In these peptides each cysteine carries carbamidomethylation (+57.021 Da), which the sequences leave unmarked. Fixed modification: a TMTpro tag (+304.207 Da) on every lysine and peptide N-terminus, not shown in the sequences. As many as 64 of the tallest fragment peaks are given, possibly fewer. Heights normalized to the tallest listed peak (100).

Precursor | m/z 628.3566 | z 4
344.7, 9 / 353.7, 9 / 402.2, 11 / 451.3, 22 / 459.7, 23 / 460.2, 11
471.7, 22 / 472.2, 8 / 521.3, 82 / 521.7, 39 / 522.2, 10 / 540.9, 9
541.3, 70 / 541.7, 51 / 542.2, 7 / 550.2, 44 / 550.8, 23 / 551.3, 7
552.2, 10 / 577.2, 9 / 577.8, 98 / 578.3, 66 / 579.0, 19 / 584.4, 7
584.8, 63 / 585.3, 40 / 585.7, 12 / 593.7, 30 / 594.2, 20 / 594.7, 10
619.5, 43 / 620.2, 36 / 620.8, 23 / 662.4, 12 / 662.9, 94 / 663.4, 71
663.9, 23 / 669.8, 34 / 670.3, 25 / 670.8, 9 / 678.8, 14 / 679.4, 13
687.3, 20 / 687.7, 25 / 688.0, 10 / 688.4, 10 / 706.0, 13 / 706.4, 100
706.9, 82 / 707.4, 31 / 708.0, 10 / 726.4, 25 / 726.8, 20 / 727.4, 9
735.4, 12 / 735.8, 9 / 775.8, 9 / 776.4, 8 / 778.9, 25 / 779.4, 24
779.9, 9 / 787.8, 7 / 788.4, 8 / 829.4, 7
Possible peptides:
1. EIPGGALVLVASYDDPGTK (0.90)
Modified residues: only the fixed ones
Theoretical neutral mass: 2509.3925 Da
Error: +1.9 ppm
Backbone bonds with an ion: 8 of 18
Observed mass: 2509.397 Da
Order taken from the database: E1-A6, L7-V8, V10-A11, D14-G17
Peak identities:
451.3: y1
552.2: y2
577.8: b9++
662.9: b11++
678.8: y10++
706.9: b12++
735.4: y11++
788.4: b13++
829.4: b6

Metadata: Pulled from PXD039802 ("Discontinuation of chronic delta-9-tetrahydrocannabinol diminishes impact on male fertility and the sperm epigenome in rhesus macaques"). The sample was prepared from Macaca mulatta. Recorded for this sample: run type: fraction series; material: seminal fluid; mixed conditions: pre-THC, moderate THC, heavy THC and post-discontinuation samples plus pooled reference. The enzyme used for digestion was trypsin. Which instrument? Orbitrap Fusion. Fragments were measured at unit resolution, so match them within 0.5 m/z.